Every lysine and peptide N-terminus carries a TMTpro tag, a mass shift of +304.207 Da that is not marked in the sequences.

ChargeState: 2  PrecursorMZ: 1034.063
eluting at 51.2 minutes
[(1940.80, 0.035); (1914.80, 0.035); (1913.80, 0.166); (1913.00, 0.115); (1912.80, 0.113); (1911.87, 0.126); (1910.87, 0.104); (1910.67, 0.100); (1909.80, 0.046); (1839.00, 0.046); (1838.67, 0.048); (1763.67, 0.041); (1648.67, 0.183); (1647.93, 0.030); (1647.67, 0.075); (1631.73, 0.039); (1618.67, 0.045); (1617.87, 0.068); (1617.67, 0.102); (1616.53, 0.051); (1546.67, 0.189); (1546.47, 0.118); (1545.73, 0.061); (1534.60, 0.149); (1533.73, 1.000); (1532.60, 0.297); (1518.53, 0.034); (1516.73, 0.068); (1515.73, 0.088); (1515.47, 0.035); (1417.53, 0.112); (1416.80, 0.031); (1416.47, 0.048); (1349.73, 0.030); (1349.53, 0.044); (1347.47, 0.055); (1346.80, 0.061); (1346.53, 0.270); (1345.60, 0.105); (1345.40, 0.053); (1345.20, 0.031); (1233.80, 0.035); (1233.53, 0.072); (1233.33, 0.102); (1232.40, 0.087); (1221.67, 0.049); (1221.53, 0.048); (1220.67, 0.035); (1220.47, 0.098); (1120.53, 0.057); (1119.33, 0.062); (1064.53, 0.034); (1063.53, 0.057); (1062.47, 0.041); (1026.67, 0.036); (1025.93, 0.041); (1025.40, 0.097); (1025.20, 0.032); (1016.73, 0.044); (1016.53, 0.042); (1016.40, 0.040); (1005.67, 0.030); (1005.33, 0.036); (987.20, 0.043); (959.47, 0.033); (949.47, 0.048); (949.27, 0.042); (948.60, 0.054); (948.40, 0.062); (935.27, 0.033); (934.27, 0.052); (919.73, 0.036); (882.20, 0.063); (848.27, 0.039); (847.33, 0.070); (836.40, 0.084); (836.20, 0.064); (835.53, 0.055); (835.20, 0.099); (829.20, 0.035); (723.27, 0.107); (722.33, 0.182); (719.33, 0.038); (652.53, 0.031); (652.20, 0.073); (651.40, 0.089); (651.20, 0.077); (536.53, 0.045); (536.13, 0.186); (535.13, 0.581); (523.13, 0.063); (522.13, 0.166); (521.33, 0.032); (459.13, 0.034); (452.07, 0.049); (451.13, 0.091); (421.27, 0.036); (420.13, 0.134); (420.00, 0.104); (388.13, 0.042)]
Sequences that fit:
1. DDPSQSANLLAEAK [99%]
Matched intensity: 38%; Protein: Immunoglobulin G-binding protein A (spa, P38507); Species: Staphylococcus aureus; Measured neutral mass: 2066.111 Da; Order taken from the database: P3-S4
Peaks accounted for:
451.13 → y(1)
522.13 → y(2)
651.40 → y(3)
722.33 → y(4)
835.20 → y(5)
948.40 → y(6)
1062.47 → y(7)
1220.47 → y(9)
1532.60 → y(12)
1647.67 → y(13)
420.13 → b(1)
535.13 → b(2)
719.33 → b(4)
847.33 → b(5)
934.27 → b(6)
1005.33 → b(7)
1119.33 → b(8)
1232.40 → b(9)
1345.60 → b(10)
1416.47 → b(11)
1545.73 → b(12)
1616.53 → b(13)
1417.53 → y(11)-H2O
1515.73 → y(12)-NH3
829.20 → b(5)-H2O
987.20 → b(7)-H2O
421.27 → b(1) isotope
523.13 → y(2) isotope
536.13 → b(2) isotope
723.27 → y(4) isotope
848.27 → b(5) isotope
935.27 → b(6) isotope
1516.73 → y(12)-NH3 isotope

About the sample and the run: Sample species: Homo sapiens. Sample conditions: material: pluripotent stem cell chromatin; extract: anti-PCGF3+5 chromatin immunoprecipitation (RIME). The digestion used trypsin. Fragment spectra were generated by CID and measured on Orbitrap Fusion Lumos. Low-resolution MS/MS; allow 0.5 m/z on fragment masses.